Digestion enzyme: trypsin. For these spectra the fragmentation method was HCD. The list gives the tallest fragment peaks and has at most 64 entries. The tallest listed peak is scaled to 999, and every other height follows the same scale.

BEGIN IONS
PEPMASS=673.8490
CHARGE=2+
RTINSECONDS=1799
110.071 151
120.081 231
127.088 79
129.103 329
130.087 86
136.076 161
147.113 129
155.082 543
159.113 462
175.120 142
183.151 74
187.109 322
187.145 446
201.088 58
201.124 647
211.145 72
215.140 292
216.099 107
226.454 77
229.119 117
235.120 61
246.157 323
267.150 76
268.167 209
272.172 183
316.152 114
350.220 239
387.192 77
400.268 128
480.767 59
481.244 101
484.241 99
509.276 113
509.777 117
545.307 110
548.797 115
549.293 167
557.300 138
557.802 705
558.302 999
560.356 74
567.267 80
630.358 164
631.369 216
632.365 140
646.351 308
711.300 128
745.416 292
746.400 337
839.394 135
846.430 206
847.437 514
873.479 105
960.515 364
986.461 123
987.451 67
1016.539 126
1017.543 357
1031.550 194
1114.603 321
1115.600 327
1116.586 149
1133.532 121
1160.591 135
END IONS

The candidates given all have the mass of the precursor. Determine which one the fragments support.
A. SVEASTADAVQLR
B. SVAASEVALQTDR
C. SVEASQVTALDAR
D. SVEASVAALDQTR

Which one? C, SVEASQVTALDAR.

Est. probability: 99%
Fragment ions:
| m/z | ion |
|---|---|
| 159.113 | a2 |
| 960.515 | y9 |
| 246.157 | y2 |
| 187.109 | b2 |
| 646.351 | y6 |
| 745.416 | y7 |
| 1031.550 | y10 |
| 175.120 | y1 |
| 1160.591 | y11 |
| 316.152 | b3 |
| 545.307 | y5 |
| 873.479 | y8 |
| 387.192 | b4 |
| 480.767 | y9(2+) |
Probable co-eluting peptide: TIFFKDDGNYK, charge 2, m/z 674.33; its peaks: y1 147.113, b2 215.140, y4 481.244, b4 509.276, y6 711.300, y7 839.394, y8 986.461, y9 1133.532